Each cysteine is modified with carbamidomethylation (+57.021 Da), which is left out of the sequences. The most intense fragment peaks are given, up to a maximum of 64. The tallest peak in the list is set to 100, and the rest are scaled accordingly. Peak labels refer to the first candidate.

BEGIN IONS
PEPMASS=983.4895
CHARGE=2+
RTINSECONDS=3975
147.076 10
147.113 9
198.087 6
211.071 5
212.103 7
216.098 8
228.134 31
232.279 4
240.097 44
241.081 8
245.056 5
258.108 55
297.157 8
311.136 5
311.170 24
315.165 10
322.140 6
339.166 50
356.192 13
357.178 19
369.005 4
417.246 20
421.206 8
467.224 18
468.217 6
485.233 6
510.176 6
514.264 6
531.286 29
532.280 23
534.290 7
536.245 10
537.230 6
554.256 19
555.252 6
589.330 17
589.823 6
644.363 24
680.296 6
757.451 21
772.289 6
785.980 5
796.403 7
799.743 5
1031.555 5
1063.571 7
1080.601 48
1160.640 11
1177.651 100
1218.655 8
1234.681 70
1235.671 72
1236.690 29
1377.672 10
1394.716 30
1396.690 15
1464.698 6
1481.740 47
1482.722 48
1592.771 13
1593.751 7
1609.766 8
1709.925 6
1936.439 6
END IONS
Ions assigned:
mz,ion
147.113,y1+ +K
417.246,y4+ +GNV
531.286,y5+ +N
644.363,y6+ +L
757.451,y7+ +L
1080.601,y10+ +PPE
1177.651,y11+ +P
589.330,y11++
1234.681,y12+ +G
1394.716,y13+ +C
1481.740,y14+ +S
258.108,b2+ +EQ
357.178,b3+ +V
485.233,b4+ +Q
514.264,y5-NH3+
1063.571,y10-NH3+
1160.640,y11-NH3+
1377.672,y13-NH3+
1464.698,y14-NH3+
1592.771,y15-NH3+
796.403,y15-H2O++
240.097,b2-H2O+
241.081,b2-NH3+
339.166,b3-H2O+
467.224,b4-H2O+
468.217,b4-NH3+
554.256,b5-H2O+
772.289,b7-NH3+
198.087,QS-H2O internal
216.098,QS internal
228.134,QV internal
297.157,VQS-H2O internal
315.165,VQS internal
356.192,QVQ internal
421.206,PPPE internal
534.290,PPPEL internal
Shortlist:
  EQVQSCGPPPELLNGNVK (0.99)
Modified residues: only the fixed ones
Elemental formula: C83H136N24O29S
Theoretical neutral mass: 1964.9626 Da
Protein match: Complement factor H (CFH, P08603)
Residues: 625-642
Species: Homo sapiens
Precursor neutral mass: 1964.964 Da

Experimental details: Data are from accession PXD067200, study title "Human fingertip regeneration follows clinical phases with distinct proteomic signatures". Species of origin: Homo sapiens. Human fingertip amputations were treated with a silicone finger cap with a reservoir from which wound fluid was collected at regular intervals during regeneration. Wound fluid proteomes were profiled by gel-based LC-MS/MS to characterize four clinically defined regeneration phases (coagulation, hypergranulation, proliferation, epithelialization). Each wound fluid sample was separated on a gel and cut into several regions that were measured separately. The sample: material: wound fluid; clinical group: fingertip amputation wound; treatment: silicone finger cap. Digestion enzyme: trypsin. Mass spectrometer: Q Exactive HF.